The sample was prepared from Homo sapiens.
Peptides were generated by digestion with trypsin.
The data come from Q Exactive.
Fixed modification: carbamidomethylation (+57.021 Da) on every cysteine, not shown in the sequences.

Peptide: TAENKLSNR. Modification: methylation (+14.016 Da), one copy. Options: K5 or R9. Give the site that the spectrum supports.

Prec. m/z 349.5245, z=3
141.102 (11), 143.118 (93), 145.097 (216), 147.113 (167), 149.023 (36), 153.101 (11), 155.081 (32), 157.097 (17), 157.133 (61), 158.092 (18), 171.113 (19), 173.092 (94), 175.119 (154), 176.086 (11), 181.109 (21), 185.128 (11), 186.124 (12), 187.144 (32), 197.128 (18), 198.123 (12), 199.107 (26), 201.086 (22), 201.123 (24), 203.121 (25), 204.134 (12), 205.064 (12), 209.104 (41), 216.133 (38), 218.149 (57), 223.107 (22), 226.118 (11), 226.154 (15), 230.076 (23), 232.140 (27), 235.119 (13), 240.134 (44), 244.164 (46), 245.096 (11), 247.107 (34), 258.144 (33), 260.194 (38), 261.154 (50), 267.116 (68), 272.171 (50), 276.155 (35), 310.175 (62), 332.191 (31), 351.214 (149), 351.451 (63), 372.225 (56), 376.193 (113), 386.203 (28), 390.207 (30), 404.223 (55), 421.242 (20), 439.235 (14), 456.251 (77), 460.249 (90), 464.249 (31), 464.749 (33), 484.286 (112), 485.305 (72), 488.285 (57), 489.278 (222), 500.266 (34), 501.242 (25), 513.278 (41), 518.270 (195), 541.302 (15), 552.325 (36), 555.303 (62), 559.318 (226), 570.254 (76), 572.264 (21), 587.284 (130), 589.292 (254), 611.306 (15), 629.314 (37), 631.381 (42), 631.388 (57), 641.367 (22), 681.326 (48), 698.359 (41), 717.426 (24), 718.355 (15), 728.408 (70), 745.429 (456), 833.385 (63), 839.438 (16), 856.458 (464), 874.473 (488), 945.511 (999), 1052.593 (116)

K5 bears the modification, and the peptide is TAENK(+14.02)LSNR. The fragment evidence, y1+ at 175.119, y3+ at 376.193 and y4+ at 489.278, agrees with K5 but not with R9.

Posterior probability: 0.90
Annotation: y8+ (945.511), y7+ (874.473), y7-H2O+ (856.458), y6+ (745.429), y4+ (489.278), a2+ (145.097), y1+ (175.119), y3+ (376.193), b2+ (173.092), y6-NH3+ (728.408), y5+ (631.388), y8-NH3++ (464.749), b2-H2O+ (155.081), y8-H2O++ (464.249), internal ENK(+14.02) (386.203), internal LS (201.123), internal AE (201.086), y1-NH3+ (158.092)